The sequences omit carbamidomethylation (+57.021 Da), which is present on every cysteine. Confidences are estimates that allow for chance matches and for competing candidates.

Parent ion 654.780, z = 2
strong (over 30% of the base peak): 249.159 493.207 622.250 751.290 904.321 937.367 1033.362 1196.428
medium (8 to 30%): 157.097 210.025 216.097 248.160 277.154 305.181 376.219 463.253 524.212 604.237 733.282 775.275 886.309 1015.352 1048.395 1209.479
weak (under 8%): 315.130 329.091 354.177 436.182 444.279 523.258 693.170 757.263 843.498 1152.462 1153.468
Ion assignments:
937.37 y7
751.29 y6
493.21 y4
622.25 y5
733.28 y6-H2O
1209.48 y10
157.10 b2
524.21 y8-H2O²⁺
604.24 y5-H2O
1048.40 y8-NH3
436.18 y3
1153.47 y9 M+1
1152.46 y9
354.18 b4-H2O
Peptide: VGSQWEEGCEK, high
Modified residues: only the fixed ones
Theoretical neutral mass: 1307.5452 Da
Intensity explained: 37%
Bonds covered: 7 of 10
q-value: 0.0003
Species: Salmo salar
Neutral mass: 1307.545 Da

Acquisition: The sample under study is from Salmo salar. Recorded for this sample: material: blood plasma. The digesting enzyme was trypsin. Spectra were acquired on Q Exactive.